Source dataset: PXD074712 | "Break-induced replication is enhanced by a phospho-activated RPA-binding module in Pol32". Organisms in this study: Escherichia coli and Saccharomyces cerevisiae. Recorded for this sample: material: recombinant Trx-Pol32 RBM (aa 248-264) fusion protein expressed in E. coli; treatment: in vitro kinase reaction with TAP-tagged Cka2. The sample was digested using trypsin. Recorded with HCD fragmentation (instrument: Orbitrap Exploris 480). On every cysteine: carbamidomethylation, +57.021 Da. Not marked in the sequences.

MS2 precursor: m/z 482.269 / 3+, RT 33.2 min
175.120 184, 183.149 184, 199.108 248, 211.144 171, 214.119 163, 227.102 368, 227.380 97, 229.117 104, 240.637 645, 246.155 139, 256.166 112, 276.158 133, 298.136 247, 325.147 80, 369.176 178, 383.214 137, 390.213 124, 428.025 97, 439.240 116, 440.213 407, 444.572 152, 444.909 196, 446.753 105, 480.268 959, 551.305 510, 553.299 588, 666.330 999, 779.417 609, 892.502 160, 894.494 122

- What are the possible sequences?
  LPEAAALLDAPHAR (near certain)

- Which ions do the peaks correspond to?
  {"175.120": "y1", "183.149": "a2", "199.108": "internal PE-CO", "211.144": "b2", "214.119": "internal AAA", "227.102": "internal PE", "229.117": "internal LD", "240.637": "y4++", "246.155": "y2", "256.166": "internal AAL", "276.158": "y5++", "369.176": "internal PEAA", "383.214": "y3", "390.213": "y7++", "440.213": "internal PEAAA", "444.572": "y13+++", "444.909": "y13+++ M+1", "446.753": "y8++", "480.268": "y4", "551.305": "y5", "553.299": "b6", "666.330": "y6", "779.417": "y7", "892.502": "y8", "894.494": "b9"}